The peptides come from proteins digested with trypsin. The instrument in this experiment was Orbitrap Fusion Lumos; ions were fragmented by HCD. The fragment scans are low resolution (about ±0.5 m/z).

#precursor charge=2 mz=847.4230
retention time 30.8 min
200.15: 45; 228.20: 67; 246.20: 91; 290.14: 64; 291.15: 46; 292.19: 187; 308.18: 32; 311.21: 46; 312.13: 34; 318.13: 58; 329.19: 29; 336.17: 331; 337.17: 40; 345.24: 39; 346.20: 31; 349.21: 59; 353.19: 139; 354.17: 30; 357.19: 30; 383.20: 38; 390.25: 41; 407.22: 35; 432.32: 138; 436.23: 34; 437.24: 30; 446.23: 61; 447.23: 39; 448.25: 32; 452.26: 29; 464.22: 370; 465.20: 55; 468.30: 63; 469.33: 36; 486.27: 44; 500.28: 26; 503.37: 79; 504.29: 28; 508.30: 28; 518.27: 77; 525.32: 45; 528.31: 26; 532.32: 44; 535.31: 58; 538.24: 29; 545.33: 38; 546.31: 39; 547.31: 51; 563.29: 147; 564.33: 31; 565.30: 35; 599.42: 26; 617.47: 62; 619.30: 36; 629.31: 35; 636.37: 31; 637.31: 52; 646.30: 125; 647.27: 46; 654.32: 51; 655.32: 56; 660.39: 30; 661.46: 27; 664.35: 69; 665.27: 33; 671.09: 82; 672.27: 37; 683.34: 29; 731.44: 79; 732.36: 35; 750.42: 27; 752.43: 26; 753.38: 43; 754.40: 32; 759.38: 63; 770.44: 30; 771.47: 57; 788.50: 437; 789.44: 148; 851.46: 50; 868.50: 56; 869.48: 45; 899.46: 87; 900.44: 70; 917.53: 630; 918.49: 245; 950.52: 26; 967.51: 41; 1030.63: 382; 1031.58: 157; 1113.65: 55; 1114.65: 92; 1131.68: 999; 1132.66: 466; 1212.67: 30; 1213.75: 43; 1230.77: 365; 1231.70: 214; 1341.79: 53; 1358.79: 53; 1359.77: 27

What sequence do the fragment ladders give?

A neutral mass of 1692.831 Da follows from the precursor at m/z 847.4230 with charge 2+.

Reading the y ions from the C-terminus, with water plus a proton (19.018) as the start:
y2 246.20: +227.18 = a gap that could be A + R, or K/Q + V, or L/I + N
y3 345.24: +99.04 = V
y4 432.32: +87.08 = S
y5 503.37: +71.05 = A
y6 617.47: +114.10 = N
y7 731.44: +113.97 = N
y8 788.50: +57.06 = G
y9 917.53: +129.03 = E
y10 1030.63: +113.10 = L/I
y11 1131.68: +101.05 = T
y12 1230.77: +99.09 = V
y13 1358.79: +128.02 = K/Q
Delta (MH+ - last y): 335.05 = a gap that this step does not resolve

b series, reading in from the N-terminus, initial value a proton (1.007):
b? 336.17: +335.16 = a gap that this step does not resolve
b? 464.22: +128.05 = K/Q
b? 563.29: +99.07 = V
b? 664.35: +101.06 = T

From these steps alone: {335.16}(K/Q)VTLEGNNASV{227.18}. L is written for L/I.

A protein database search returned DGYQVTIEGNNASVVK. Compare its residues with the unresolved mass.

335.16 Da is DGY, whose residues add up to 335.112.
227.18 Da is VK, whose residues add up to 227.163.
Calculated mass 1692.832 Da; observed 1692.831 Da.

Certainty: 99%
Peak identities:
y11	1131.68
y9	917.53
y11 iso1	1132.66
y8	788.50
y10	1030.63
b4	464.22
y12	1230.77
b3	336.17
y9 iso1	918.49
y12 iso1	1231.70
y10 iso1	1031.58
y8 iso1	789.44
b5	563.29
y4	432.32
b6-18	646.30
y11-17	1114.65
y2	246.20
y9-18	899.46
y13-18^2+	671.09
y5	503.37
y7	731.44
b6	664.35
y2-18	228.20
b7-18	759.38
y6	617.47
b4-18	446.23
a5	535.31
b3-18	318.13
y8-17	771.47
b4 iso1	465.20
y11-18	1113.65
y13-17	1341.79
y13	1358.79
y12-17	1213.75
b5-17	546.31
y3	345.24
b5-18	545.33
y7 iso1	732.36
a4	436.23
b6 iso1	665.27
a3	308.18
b5 iso1	564.33
a6	636.37
y8-18	770.44
y12-18	1212.67
y5 iso1	504.29
y13 iso1	1359.77
y6-18	599.42